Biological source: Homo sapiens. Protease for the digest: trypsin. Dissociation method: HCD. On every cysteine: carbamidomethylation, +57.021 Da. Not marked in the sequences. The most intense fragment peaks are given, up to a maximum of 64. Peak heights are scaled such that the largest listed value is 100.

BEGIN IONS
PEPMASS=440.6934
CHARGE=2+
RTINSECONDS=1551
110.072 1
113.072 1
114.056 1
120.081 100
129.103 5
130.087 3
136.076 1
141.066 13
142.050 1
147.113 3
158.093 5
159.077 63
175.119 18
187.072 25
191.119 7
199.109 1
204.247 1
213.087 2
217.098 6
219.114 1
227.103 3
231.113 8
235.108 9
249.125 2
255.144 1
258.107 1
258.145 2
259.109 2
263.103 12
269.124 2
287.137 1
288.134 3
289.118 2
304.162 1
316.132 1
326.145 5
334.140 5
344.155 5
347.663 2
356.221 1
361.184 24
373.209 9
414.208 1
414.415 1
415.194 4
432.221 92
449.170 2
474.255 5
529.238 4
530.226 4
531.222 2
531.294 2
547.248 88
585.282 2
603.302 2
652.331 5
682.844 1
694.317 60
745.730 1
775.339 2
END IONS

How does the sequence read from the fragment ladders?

Neutral precursor mass: 879.372 Da, from m/z 440.6934 at charge 2+.

The y series goes from the C-terminus, and its starting value is water plus a proton (19.018):
y1 175.119: +156.101 = R
y2 304.162: +129.043 = E
y3 361.184: +57.022 = G
y4 432.221: +71.037 = A
y5 547.248: +115.027 = D
y6 694.317: +147.069 = F
From the final y ion to the full peptide (MH+): 186.06 = a gap (could be W, or A + D, or E + G, in either order)

b ladder as read from the N-terminus, with a proton (1.007) as the base:
b 187.072: +186.065 = a gap (could be W, or A + D, or E + G, in either order)
b 334.140: +147.068 = F
b 449.170: +115.030 = D

So far the sequence reads [186.065 Da]FDAGER, with masses in place of the unread parts.

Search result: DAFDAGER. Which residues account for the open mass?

186.065: DA, 186.064 by calculation
The whole peptide comes to 879.372 Da, against 879.372 measured.

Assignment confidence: confident
Peak identities: imm. F 120.08 | y4 432.22 | y5 547.25 | a2 159.08 | y6 694.32 | b2 187.07 | y3 361.18 | y1 175.12 | internal-FD 263.10 | internal-FD-CO 235.11 | internal-AF-CO 191.12 | y1-NH3 158.09 | b3 334.14 | y3-NH3 344.16 | y5-NH3 530.23 | y4-NH3 415.19 | y5-H2O 529.24 | y6²⁺ 347.66 | b4 449.17 | y4-H2O 414.21 | y2 304.16 | y2-NH3 287.14 | b3-H2O 316.13 | internal-AGE 258.11 | internal-AF 219.11